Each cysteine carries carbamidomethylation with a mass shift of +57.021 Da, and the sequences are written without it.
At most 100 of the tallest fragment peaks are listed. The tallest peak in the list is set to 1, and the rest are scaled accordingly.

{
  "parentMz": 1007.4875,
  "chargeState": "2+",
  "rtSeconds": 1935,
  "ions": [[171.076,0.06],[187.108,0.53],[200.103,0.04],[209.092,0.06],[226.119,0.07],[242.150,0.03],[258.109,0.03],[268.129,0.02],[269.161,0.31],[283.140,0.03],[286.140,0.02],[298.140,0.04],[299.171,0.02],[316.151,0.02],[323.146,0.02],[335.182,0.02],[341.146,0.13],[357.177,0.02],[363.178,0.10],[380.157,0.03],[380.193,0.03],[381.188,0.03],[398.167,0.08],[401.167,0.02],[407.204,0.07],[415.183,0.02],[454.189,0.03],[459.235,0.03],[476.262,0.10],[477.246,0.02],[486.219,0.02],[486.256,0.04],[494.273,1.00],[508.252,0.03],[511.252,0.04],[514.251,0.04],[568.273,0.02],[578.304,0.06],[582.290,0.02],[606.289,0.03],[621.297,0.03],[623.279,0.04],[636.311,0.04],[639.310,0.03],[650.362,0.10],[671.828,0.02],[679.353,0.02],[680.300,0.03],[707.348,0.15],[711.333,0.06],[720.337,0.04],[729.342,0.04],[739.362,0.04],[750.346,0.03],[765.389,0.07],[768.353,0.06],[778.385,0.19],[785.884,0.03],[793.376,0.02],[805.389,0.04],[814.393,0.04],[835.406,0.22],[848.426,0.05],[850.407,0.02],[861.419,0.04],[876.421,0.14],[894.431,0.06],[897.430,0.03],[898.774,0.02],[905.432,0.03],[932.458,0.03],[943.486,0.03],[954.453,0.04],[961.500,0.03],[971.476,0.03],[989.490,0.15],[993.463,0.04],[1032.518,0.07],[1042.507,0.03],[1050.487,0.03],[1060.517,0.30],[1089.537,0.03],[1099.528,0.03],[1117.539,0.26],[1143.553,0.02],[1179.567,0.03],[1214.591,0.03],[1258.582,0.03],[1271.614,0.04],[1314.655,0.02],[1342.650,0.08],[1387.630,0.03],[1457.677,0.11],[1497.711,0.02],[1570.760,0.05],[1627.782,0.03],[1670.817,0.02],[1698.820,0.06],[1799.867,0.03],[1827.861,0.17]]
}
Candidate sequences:
* AQLQHEAGPGAGPGADLGAEPA - 99%
PTMs: none
Elemental formula: C85H132N26O31
Calculated monoisotopic mass: 2012.9552 Da
Bond coverage: 16 of 21
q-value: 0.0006
Taxon: Homo sapiens
Residues whose order the peaks leave open: A1-Q2, L3-H5, G10-A11, P21-A22
Peak labels: 187.108 y2, 200.103 b2, 226.119 int AGP, 242.150 int QL, 258.109 int EAG, 283.140 int AGPG, 286.140 int DLG, 298.140 y3-18, 316.151 y3, 341.146 int PGAD, 357.177 int GADL, 380.193 int PGAGP, 508.252 int LQHE, 511.252 int PGADLG, 578.304 b5, 636.311 b14(2+), 671.828 b15(2+), 679.353 a6, 707.348 b6, 720.337 b16-18(2+), 729.342 b16(2+), 778.385 b7, 785.884 b17(2+), 805.389 b18-18(2+), 814.393 b18(2+), 835.406 b8, 897.430 y10, 905.432 b20-18(2+), 932.458 b9, 954.453 y11, 971.476 b10-18, 1032.518 a11, 1042.507 b11-18, 1060.517 b11, 1089.537 a12, 1099.528 b12-18, 1117.539 b12, 1179.567 y14, 1214.591 b13, 1271.614 b14, 1314.655 a15, 1342.650 b15, 1457.677 b16, 1570.760 b17, 1627.782 b18, 1670.817 a19, 1698.820 b19, 1799.867 a20, 1827.861 b20

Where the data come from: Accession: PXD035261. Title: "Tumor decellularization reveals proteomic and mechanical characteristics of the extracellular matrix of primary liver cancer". This one is from Homo sapiens. Decellularized ECM scaffolds homogenized, reduced (DTT), alkylated (CAA), deglycosylated (PNGase F), trypsin digested in SDC, C18 stage-tip desalted; nanoLC-MS/MS on ReproSil C18, 90 min gradient, Orbitrap Fusion Lumos, positive mode, DDA with HCD. Enzyme used for proteolysis: trypsin. Setup: Orbitrap Fusion Lumos, HCD.